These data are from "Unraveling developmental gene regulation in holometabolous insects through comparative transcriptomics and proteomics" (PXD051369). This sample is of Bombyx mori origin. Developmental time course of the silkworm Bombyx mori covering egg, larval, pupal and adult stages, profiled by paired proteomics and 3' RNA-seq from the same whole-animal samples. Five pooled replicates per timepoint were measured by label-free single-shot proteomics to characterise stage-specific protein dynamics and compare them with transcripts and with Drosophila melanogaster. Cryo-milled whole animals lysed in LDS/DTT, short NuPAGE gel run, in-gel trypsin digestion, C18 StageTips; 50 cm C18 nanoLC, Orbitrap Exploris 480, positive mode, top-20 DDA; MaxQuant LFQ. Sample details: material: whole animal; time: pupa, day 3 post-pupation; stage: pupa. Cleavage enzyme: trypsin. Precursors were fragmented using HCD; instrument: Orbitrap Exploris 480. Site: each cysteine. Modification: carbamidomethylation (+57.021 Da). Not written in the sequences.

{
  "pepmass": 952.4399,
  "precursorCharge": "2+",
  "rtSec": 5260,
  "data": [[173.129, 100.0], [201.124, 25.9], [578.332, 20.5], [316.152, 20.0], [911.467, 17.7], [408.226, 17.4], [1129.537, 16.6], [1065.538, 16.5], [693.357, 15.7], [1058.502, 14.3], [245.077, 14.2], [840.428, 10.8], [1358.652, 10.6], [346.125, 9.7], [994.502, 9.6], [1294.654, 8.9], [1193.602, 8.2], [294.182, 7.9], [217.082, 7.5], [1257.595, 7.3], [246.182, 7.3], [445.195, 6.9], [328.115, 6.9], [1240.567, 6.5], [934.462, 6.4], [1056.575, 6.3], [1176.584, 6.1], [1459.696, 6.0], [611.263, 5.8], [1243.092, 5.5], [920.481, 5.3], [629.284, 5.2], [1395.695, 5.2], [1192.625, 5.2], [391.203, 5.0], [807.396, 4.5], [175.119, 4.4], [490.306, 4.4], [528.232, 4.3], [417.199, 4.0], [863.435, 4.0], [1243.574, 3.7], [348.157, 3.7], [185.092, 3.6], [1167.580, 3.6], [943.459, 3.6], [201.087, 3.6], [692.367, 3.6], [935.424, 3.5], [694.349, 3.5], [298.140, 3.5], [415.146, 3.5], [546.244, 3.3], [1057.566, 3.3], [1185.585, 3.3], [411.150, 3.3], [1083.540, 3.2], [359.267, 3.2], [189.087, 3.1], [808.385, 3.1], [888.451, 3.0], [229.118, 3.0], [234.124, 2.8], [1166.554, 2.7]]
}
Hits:
1. SIDETTQAM(ox)AFDGINFK | 0.99
Calculated mass: 1902.8669 Da | Precursor error: -0.9 ppm | Bond coverage: 13 of 16 | Order taken from the database: S1-I2, G13-I14, F16-K17
Identified fragments:
  294.182 y2
  408.226 y3
  578.332 y5
  693.357 y6
  840.428 y7
  911.467 y8
  1058.502 y9
  1129.537 y10
  1257.595 y11
  1358.652 y12
  1459.696 y13
  201.124 b2
  316.152 b3
  445.195 b4
  546.244 b5
  391.203 y3-NH3
  994.502 y9-CH4SO
  1065.538 y10-CH4SO
  1193.602 y11-CH4SO
  1240.567 y11-NH3
  1294.654 y12-CH4SO
  1395.695 y13-CH4SO
  298.140 b3-H2O
  528.232 b5-H2O
  629.284 b6-H2O
  173.129 a2
  417.199 a4
  217.082 DE-CO internal
  229.118 ID internal
  245.077 DE internal
  328.115 DET-H2O internal
  346.125 DET internal